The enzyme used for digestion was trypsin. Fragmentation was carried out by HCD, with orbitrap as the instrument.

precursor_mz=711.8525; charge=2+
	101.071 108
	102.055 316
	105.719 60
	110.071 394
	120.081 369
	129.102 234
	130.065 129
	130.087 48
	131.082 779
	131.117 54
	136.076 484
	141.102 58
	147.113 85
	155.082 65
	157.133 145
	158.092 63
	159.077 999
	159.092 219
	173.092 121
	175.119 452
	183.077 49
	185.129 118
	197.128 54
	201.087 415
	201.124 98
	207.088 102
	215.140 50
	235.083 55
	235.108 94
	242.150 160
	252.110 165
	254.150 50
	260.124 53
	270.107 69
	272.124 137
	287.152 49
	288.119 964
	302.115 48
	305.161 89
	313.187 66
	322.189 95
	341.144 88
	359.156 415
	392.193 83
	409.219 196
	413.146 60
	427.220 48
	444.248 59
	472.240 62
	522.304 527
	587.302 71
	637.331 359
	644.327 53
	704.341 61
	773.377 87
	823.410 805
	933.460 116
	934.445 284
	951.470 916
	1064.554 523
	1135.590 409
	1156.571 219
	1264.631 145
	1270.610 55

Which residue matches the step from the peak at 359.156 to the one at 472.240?
The separation is 113.084, consistent with leucine or isoleucine (L/I) at residue mass 113.084.

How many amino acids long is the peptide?
Residues: 12.

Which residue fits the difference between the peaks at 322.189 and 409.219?
The match is serine (S): gap 87.030, residue mass 87.032.

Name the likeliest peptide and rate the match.
1. SAEALQWDLSFR 99%

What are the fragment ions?
101.071 Q immonium | 102.055 E immonium | 120.081 F immonium | 131.082 a2 | 157.133 int AL-CO | 158.092 y1-NH3 | 159.077 b2 | 159.092 W immonium | 173.092 int AE-CO | 175.119 y1 | 183.077 int AE-H2O | 185.129 int AL | 201.087 int AE | 201.124 int LS | 235.108 int SF | 242.150 int LQ | 260.124 a3 | 270.107 b3-H2O | 272.124 int AEA | 288.119 b3 | 302.115 int WD | 305.161 y2-NH3 | 313.187 int ALQ | 322.189 y2 | 341.144 b4-H2O | 359.156 b4 | 392.193 y3-NH3 | 409.219 y3 | 444.248 a5 | 472.240 b5 | 522.304 y4 | 637.331 y5 | 823.410 y6 | 933.460 y7-H2O | 934.445 y7-NH3 | 951.470 y7 | 1064.554 y8 | 1135.590 y9 | 1264.631 y10